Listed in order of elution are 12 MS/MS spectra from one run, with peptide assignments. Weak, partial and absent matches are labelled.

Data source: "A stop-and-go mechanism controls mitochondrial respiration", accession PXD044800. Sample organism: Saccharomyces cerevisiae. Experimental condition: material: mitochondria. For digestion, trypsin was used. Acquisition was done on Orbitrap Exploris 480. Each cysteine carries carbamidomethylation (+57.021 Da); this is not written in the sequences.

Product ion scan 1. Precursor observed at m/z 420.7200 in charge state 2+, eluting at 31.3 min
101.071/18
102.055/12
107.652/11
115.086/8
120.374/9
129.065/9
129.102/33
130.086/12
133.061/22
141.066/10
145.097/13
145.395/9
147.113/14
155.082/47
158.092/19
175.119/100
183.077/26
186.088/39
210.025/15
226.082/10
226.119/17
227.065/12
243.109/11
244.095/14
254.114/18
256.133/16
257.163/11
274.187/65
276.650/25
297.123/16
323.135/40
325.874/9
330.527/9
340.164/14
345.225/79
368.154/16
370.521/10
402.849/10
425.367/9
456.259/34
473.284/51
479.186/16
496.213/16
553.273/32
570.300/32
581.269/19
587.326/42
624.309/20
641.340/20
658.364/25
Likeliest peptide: [Gln->pyro-Glu]-QAANQAVR (prob. 99%)
Modified residues: cyclisation to pyroglutamate on the N-terminus
Formula: C34H57N13O12
Calculated monoisotopic mass: 839.4250 Da
Share of listed intensity explained: 63%
Backbone bonds with an ion: 6 of 7
From protein: Tricarboxylate transport protein (CTP1, P38152)
Residues whose order the peaks leave open: Q1-A2
Ions assigned:
m/z 101.071: imm Q
m/z 155.082: a2
m/z 158.092: y1-NH3
m/z 175.119: y1
m/z 183.077: b2
m/z 186.088: int. AN
m/z 226.119: a3
m/z 243.109: int. NQ
m/z 254.114: b3
m/z 257.163: y2-NH3
m/z 274.187: y2
m/z 340.164: a4
m/z 345.225: y3
m/z 368.154: b4
m/z 456.259: y4-NH3
m/z 473.284: y4
m/z 479.186: b5-NH3
m/z 496.213: b5
m/z 570.300: y5-NH3
m/z 587.326: y5
m/z 641.340: y6-NH3
m/z 658.364: y6

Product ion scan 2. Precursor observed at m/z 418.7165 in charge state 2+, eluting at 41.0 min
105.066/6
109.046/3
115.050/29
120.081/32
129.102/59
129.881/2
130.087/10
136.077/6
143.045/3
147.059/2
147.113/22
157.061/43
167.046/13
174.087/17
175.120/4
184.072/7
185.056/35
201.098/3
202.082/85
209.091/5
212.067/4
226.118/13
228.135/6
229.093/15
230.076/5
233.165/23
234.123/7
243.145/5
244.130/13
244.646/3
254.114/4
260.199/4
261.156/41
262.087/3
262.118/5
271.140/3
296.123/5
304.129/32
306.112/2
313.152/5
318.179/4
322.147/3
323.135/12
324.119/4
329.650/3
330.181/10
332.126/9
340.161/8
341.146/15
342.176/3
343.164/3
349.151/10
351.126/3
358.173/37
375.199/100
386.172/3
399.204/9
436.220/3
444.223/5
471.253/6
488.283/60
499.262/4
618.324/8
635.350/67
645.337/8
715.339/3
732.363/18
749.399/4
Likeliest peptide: SNFINNK (prob. 99%)
Modified residues: none
Formula: C36H57N11O12
Calculated monoisotopic mass: 835.4188 Da
Share of listed intensity explained: 69%
Backbone bonds with an ion: 6 of 6
From protein: Mitochondrial inner membrane protein OXA1 (OXA1, P39952)
Residues whose order the peaks leave open: none
Ions assigned:
m/z 120.081: imm F
m/z 129.102: y1-H2O
m/z 130.087: y1-NH3
m/z 147.113: y1
m/z 174.087: a2
m/z 184.072: b2-H2O
m/z 185.056: b2-NH3
m/z 201.098: int. NN-CO
m/z 202.082: b2
m/z 228.135: int. IN
m/z 229.093: int. NN
m/z 234.123: int. NF-CO
m/z 243.145: y2-H2O
m/z 244.130: y2-NH3
m/z 244.646: y4++
m/z 261.156: y2
m/z 262.118: int. NF
m/z 318.179: y5++
m/z 332.126: b3-NH3
m/z 342.176: int. INN
m/z 349.151: b3
m/z 358.173: y3-NH3
m/z 375.199: y3
m/z 444.223: b4-H2O
m/z 471.253: y4-NH3
m/z 488.283: y4
m/z 618.324: y5-NH3
m/z 635.350: y5
m/z 732.363: y6-NH3
m/z 749.399: y6

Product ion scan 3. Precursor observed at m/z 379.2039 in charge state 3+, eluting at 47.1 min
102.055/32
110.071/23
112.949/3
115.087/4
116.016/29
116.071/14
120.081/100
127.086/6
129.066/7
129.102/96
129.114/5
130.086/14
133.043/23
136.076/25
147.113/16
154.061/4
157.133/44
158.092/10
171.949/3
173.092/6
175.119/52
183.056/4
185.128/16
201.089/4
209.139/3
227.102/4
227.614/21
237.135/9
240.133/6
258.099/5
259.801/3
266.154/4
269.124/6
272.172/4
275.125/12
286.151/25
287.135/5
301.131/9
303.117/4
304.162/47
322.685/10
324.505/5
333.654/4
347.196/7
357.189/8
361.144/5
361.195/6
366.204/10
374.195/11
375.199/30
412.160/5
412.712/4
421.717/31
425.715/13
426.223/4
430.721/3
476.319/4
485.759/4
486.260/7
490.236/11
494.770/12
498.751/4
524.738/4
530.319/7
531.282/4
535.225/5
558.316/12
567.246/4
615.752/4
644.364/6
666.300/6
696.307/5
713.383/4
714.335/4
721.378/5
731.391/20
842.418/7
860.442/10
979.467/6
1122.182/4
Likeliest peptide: no peptide assigned

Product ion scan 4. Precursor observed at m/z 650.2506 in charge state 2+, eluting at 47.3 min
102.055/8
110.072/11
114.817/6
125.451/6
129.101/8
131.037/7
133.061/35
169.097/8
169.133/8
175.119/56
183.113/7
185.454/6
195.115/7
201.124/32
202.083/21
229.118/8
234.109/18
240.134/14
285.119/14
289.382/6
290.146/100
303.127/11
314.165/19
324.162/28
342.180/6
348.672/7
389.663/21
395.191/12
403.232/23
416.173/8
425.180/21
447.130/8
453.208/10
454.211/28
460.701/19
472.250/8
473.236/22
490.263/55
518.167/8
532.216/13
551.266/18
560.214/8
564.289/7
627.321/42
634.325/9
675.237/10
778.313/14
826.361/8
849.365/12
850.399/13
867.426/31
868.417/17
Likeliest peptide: no reliable match

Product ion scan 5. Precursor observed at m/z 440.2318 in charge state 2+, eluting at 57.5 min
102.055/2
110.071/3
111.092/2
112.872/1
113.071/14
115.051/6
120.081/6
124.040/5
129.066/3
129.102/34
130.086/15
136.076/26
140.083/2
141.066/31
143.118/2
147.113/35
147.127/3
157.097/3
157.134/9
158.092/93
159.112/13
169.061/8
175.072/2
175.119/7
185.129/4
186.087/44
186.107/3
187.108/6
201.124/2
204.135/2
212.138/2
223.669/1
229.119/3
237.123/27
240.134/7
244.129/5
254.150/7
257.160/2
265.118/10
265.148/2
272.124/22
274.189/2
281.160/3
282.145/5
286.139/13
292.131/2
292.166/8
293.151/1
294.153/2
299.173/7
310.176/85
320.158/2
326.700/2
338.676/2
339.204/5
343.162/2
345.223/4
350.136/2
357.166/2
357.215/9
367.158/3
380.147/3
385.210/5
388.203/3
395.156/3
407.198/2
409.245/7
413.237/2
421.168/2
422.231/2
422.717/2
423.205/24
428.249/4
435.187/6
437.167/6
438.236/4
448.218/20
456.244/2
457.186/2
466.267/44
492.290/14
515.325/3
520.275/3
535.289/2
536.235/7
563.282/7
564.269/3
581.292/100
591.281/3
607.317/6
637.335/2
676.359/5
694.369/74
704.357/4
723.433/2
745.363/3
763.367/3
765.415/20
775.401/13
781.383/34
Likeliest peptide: NAIDGVYK (prob. 99%)
Modified residues: none
Formula: C39H62N10O13
Calculated monoisotopic mass: 878.4498 Da
Share of listed intensity explained: 56%
Backbone bonds with an ion: 7 of 7
From protein: Mitochondrial dicarboxylate transporter (DIC1, Q06143)
Residues whose order the peaks leave open: none
Ions assigned:
m/z 129.102: y1-H2O
m/z 130.086: y1-NH3
m/z 136.076: imm Y
m/z 147.113: y1
m/z 157.097: int. GV
m/z 157.134: int. AI-CO
m/z 158.092: a2
m/z 169.061: b2-NH3
m/z 185.129: int. AI
m/z 186.087: b2
m/z 201.124: int. ID-CO
m/z 229.119: int. ID
m/z 272.124: int. DGV
m/z 281.160: b3-H2O
m/z 282.145: b3-NH3
m/z 286.139: int. IDG
m/z 292.166: y2-H2O
m/z 293.151: y2-NH3
m/z 299.173: b3
m/z 310.176: y2
m/z 385.210: int. IDGV
m/z 409.245: y3
m/z 435.187: int. DGVY
m/z 466.267: y4
m/z 563.282: y5-H2O
m/z 564.269: y5-NH3
m/z 581.292: y5
m/z 765.415: y7

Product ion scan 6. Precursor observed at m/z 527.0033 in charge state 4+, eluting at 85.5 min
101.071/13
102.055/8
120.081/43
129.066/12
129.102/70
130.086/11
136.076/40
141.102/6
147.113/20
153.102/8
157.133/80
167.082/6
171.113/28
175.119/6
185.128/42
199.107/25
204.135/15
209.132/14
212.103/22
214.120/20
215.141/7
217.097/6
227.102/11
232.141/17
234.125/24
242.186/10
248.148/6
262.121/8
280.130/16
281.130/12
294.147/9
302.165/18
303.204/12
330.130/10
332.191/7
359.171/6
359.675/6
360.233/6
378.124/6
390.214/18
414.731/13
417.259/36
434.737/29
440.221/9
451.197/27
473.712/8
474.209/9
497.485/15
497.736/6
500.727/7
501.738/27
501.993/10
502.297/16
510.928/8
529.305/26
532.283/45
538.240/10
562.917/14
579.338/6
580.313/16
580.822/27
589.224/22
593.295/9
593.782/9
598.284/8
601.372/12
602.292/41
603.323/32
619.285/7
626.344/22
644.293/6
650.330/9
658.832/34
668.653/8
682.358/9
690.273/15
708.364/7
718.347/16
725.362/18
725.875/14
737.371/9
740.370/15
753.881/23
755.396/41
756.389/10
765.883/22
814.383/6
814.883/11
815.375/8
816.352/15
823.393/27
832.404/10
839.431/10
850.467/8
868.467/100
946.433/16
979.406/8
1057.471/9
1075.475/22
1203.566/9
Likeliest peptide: no confident match

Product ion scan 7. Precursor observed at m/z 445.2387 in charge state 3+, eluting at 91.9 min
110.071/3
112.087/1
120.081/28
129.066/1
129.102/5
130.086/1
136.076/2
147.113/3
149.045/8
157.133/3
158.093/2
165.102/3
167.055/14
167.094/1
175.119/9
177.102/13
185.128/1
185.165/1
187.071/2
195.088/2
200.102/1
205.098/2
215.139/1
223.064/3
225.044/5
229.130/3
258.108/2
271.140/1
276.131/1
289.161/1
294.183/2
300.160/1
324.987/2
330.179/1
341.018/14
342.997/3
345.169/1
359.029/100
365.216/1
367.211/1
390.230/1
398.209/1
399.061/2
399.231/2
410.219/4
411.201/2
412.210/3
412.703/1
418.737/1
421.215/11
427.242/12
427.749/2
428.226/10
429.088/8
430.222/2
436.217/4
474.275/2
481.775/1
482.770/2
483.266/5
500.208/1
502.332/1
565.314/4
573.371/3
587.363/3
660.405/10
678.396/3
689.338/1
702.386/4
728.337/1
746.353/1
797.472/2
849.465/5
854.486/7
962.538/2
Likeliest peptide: GFFQGHSATLLR (prob. 99%)
Modified residues: none
Formula: C61H92N18O16
Calculated monoisotopic mass: 1332.6939 Da
Share of listed intensity explained: 26%
Backbone bonds with an ion: 7 of 11
From protein: Mitochondrial carrier protein LEU5 (LEU5, P38702)
Residues whose order the peaks leave open: G1-F2, F3-Q4, T9-L11
Ions assigned:
m/z 110.071: imm H
m/z 112.087: imm R-NH3
m/z 120.081: imm F
m/z 158.093: y1-NH3
m/z 175.119: y1
m/z 177.102: a2
m/z 205.098: b2
m/z 390.230: y7-H2O++
m/z 399.231: y7++
m/z 418.737: y8-H2O++
m/z 427.749: y8++
m/z 482.770: y9-H2O++
m/z 483.266: y9-NH3++
m/z 502.332: y4
m/z 565.314: y10++
m/z 573.371: y5
m/z 660.405: y6
m/z 797.472: y7
m/z 854.486: y8

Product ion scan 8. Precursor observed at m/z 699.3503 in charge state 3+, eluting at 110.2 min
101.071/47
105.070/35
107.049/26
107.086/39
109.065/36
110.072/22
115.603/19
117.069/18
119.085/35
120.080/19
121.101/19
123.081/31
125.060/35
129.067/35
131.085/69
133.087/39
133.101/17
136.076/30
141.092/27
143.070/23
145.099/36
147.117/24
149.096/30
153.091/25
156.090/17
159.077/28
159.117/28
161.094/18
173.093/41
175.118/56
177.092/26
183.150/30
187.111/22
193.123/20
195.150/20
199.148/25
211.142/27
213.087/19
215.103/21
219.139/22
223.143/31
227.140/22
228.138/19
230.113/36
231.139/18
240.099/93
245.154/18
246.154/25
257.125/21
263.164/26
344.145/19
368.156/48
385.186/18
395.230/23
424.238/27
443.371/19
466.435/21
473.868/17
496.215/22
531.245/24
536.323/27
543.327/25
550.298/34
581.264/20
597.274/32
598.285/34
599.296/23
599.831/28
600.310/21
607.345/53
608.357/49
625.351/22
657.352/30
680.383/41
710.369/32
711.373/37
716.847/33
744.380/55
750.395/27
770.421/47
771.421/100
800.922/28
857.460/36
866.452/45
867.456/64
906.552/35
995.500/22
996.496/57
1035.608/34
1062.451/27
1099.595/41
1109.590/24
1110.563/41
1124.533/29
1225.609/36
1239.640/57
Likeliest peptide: [Gln->pyro-Glu]-QQQQTSVDVELLHTM[Oxidation]LAR (prob. 99%)
Modified residues: cyclisation to pyroglutamate on the N-terminus and oxidation on M15
Formula: C88H146N26O31S
Calculated monoisotopic mass: 2095.0368 Da
Share of listed intensity explained: 23%
Backbone bonds with an ion: 11 of 17
From protein: Protein PET122, mitochondrial (PET122, P10355)
Residues whose order the peaks leave open: Q1-Q2, S6-V7, E10-L11, H13-L16
Ions assigned:
m/z 101.071: imm Q
m/z 110.072: imm H
m/z 175.118: y1
m/z 240.099: b2
m/z 246.154: y2
m/z 368.156: b3
m/z 496.215: b4
m/z 543.327: y5-CH4SO
m/z 550.298: y9++
m/z 599.831: y10++
m/z 625.351: y11-CH4SO++
m/z 657.352: y11++
m/z 680.383: y6-CH4SO
m/z 744.380: y6
m/z 750.395: y13++
m/z 800.922: y14++
m/z 857.460: y7
m/z 906.552: y8-CH4SO
m/z 1099.595: y9

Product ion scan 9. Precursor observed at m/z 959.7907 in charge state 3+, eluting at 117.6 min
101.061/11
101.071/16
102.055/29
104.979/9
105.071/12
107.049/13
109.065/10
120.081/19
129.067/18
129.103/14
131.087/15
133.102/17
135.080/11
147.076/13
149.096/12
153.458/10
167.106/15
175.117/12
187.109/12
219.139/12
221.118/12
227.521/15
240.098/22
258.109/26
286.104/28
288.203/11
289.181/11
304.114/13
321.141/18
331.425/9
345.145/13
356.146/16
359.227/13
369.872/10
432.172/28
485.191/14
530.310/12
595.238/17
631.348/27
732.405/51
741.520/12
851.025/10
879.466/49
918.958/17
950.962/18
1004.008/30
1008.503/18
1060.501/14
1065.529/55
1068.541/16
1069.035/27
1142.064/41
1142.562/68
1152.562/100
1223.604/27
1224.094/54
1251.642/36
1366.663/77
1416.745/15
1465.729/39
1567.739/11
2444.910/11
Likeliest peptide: SSEQYFEGLNEKVDVSGEFTTNQLR (prob. 99%)
Modified residues: none
Formula: C124H189N33O46
Calculated monoisotopic mass: 2876.3464 Da
Share of listed intensity explained: 67%
Backbone bonds with an ion: 18 of 24
From protein: Protein PET54 (PET54, P10834)
Residues whose order the peaks leave open: S1-E3, G8-L9, N10-K12, N22-Q23
Ions assigned:
m/z 101.071: imm Q
m/z 102.055: imm E
m/z 120.081: imm F
m/z 147.076: a2
m/z 175.117: y1
m/z 187.109: int. VS
m/z 240.098: int. EQ-H2O
m/z 258.109: int. EQ
m/z 286.104: b3-H2O
m/z 288.203: y2
m/z 304.114: b3
m/z 432.172: b4
m/z 530.310: y4
m/z 595.238: b5
m/z 631.348: y5
m/z 732.405: y6
m/z 879.466: y7
m/z 918.958: y16++
m/z 1004.008: y18++
m/z 1008.503: y8
m/z 1065.529: y9
m/z 1068.541: y19++
m/z 1069.035: y19++ isotope
m/z 1142.064: y20++
m/z 1142.562: y20++ isotope
m/z 1152.562: y10
m/z 1223.604: y21++
m/z 1251.642: y11
m/z 1366.663: y12
m/z 1465.729: y13

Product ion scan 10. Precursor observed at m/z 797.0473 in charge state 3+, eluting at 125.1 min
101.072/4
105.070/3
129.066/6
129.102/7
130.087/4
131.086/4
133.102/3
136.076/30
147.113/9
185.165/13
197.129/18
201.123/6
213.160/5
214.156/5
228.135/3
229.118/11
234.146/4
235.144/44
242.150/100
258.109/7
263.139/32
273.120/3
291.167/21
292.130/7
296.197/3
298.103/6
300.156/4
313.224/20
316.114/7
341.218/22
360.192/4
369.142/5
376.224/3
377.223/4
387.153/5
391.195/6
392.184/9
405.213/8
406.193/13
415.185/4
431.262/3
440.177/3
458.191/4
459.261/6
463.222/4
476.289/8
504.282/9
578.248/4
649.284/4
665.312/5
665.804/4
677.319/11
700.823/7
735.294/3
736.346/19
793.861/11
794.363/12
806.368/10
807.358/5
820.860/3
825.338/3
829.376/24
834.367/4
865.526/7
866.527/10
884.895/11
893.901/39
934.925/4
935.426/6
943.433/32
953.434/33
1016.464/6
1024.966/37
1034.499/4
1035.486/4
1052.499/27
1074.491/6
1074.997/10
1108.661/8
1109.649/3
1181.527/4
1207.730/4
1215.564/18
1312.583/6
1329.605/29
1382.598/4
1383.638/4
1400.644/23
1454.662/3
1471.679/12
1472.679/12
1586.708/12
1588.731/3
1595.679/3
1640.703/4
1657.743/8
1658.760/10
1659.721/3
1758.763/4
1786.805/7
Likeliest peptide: GALVYVEADAANYVFERDDGSK (prob. 99%)
Modified residues: none
Formula: C105H157N27O37
Calculated monoisotopic mass: 2388.1234 Da
Share of listed intensity explained: 82%
Backbone bonds with an ion: 19 of 21
From protein: Single-stranded DNA-binding protein RIM1, mitochondrial (RIM1, P32445)
Residues whose order the peaks leave open: G1-A2, R17-D18
Ions assigned:
m/z 101.072: a2
m/z 129.066: b2
m/z 129.102: y1-H2O
m/z 130.087: y1-NH3
m/z 136.076: imm Y
m/z 147.113: y1
m/z 185.165: int. LV-CO
m/z 201.123: int. VE-CO
m/z 213.160: int. LV
m/z 214.156: a3
m/z 229.118: int. VE
m/z 234.146: y2
m/z 235.144: int. VY-CO
m/z 242.150: b3
m/z 258.109: int. ADA
m/z 263.139: int. VY
m/z 291.167: y3
m/z 298.103: int. EAD-H2O
m/z 300.156: int. VEA
m/z 313.224: a4
m/z 316.114: int. EAD
m/z 341.218: b4
m/z 376.224: int. LVY
m/z 387.153: int. EADA
m/z 392.184: int. YVE
m/z 406.193: y4
m/z 415.185: int. VEAD
m/z 463.222: int. YVEA
m/z 476.289: a5
m/z 504.282: b5
m/z 665.312: y11++
m/z 677.319: y6
m/z 700.823: y12++
m/z 736.346: y13++
m/z 793.861: y14++
m/z 794.363: y14++ isotope
m/z 806.368: y7
m/z 820.860: y15-NH3++
m/z 829.376: y15++
m/z 884.895: y16-H2O++
m/z 893.901: y16++
m/z 934.925: y17-NH3++
m/z 935.426: y8-H2O
m/z 943.433: y17++
m/z 953.434: y8
m/z 1024.966: y18++
m/z 1034.499: y9-H2O
m/z 1035.486: y9-NH3
m/z 1052.499: y9
m/z 1074.491: y19++
m/z 1074.997: y19++ isotope
m/z 1215.564: y10
m/z 1312.583: y11-NH3
m/z 1329.605: y11
m/z 1400.644: y12
m/z 1454.662: y13-NH3
m/z 1471.679: y13
m/z 1472.679: y13 isotope
m/z 1586.708: y14
m/z 1640.703: y15-NH3
m/z 1657.743: y15
m/z 1786.805: y16

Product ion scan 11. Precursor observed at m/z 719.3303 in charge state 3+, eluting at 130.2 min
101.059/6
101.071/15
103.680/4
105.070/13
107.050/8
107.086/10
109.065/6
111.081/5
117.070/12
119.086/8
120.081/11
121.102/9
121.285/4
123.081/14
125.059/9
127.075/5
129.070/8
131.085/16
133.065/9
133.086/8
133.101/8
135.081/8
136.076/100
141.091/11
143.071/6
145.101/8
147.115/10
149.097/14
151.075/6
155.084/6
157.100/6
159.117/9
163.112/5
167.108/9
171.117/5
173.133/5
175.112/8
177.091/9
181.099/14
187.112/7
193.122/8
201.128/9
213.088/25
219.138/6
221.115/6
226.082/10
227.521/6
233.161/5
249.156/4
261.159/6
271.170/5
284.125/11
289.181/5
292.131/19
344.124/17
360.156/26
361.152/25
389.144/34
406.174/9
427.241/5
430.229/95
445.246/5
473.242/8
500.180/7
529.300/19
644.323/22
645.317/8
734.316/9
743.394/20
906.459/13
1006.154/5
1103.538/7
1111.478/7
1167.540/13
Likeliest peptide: [Gln->pyro-Glu]-QNYQPDFINM[Oxidation]YVDVPGEK (prob. 90%)
Modified residues: cyclisation to pyroglutamate on the N-terminus and oxidation on M10
Formula: C97H138N22O32S
Calculated monoisotopic mass: 2154.9568 Da
Share of listed intensity explained: 57%
Backbone bonds with an ion: 9 of 17
From protein: Mitochondrial import inner membrane translocase subunit TIM21 (TIM21, P53220)
Residues whose order the peaks leave open: Q1-N2, Q4-I8, N9-M10, P15-E17
Ions assigned:
m/z 101.071: imm Q
m/z 120.081: imm F
m/z 136.076: imm Y
m/z 147.115: y1
m/z 155.084: int. PG
m/z 213.088: int. PD
m/z 226.082: b2
m/z 261.159: int. FI
m/z 284.125: int. PGE
m/z 292.131: int. YQ
m/z 360.156: int. PDF
m/z 361.152: a3
m/z 389.144: b3
m/z 406.174: int. NYQ
m/z 430.229: y4
m/z 473.242: int. PDFI
m/z 500.180: b4-NH3
m/z 529.300: y5
m/z 644.323: y6
m/z 734.316: int. PDFINM[Oxidation]
m/z 743.394: y7
m/z 906.459: y8
m/z 1103.538: y10-CH4SO
m/z 1167.540: y10

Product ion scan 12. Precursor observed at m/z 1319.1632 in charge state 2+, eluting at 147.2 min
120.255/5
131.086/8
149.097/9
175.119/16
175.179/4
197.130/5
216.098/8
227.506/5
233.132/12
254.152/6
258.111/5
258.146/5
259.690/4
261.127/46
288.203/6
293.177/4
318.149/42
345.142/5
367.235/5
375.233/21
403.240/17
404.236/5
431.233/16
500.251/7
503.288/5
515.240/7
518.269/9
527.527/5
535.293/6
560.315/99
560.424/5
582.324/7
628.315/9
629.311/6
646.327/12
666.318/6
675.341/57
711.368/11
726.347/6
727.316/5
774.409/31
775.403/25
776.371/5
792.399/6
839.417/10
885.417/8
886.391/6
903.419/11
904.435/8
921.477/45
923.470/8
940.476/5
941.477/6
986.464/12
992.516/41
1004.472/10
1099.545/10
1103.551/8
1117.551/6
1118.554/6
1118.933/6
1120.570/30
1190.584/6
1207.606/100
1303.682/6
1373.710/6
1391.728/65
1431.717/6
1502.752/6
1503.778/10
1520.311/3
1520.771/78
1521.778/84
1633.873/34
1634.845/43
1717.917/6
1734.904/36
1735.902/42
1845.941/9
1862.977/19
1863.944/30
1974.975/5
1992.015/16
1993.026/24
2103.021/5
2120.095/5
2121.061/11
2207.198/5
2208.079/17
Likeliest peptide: M[Oxidation]LGLSQEQTIEALSQAFVDGQSLR (prob. 99%)
Modified residues: oxidation on M1
Formula: C112H185N31O40S
Calculated monoisotopic mass: 2636.3116 Da
Share of listed intensity explained: 80%
Backbone bonds with an ion: 21 of 23
From protein: Probable 2-methylcitrate dehydratase (PDH1, Q12428)
Residues whose order the peaks leave open: M1-L2, A12-L13
Ions assigned:
m/z 175.119: y1
m/z 197.130: b2-CH4SO
m/z 216.098: int. SQ
m/z 233.132: a2
m/z 254.152: b3-CH4SO
m/z 258.111: int. QE
m/z 258.146: int. GLS
m/z 261.127: b2
m/z 288.203: y2
m/z 318.149: b3
m/z 345.142: int. SQE
m/z 367.235: b4-CH4SO
m/z 375.233: y3
m/z 403.240: a4
m/z 431.233: b4
m/z 500.251: b5-H2O
m/z 503.288: y4
m/z 518.269: b5
m/z 560.315: y5
m/z 582.324: b6-CH4SO
m/z 628.315: b6-H2O
m/z 646.327: b6
m/z 675.341: y6
m/z 711.368: b7-CH4SO
m/z 774.409: y7
m/z 885.417: b8-H2O
m/z 886.391: b8-NH3
m/z 903.419: b8
m/z 921.477: y8
m/z 923.470: y17-NH3++
m/z 940.476: b9-CH4SO
m/z 941.477: b9-CH4SO isotope
m/z 986.464: b9-H2O
m/z 992.516: y9
m/z 1004.472: b9
m/z 1099.545: b10-H2O
m/z 1103.551: y10-NH3
m/z 1117.551: b10
m/z 1118.554: b10 isotope
m/z 1120.570: y10
m/z 1190.584: y11-NH3
m/z 1207.606: y11
m/z 1303.682: y12-NH3
m/z 1373.710: y13-H2O
m/z 1391.728: y13
m/z 1502.752: y14-H2O
m/z 1520.771: y14
m/z 1521.778: y14 isotope
m/z 1633.873: y15
m/z 1734.904: y16
m/z 1735.902: y16 isotope
m/z 1862.977: y17
m/z 1974.975: y18-NH3
m/z 1992.015: y18
m/z 1993.026: y18 isotope
m/z 2103.021: y19-NH3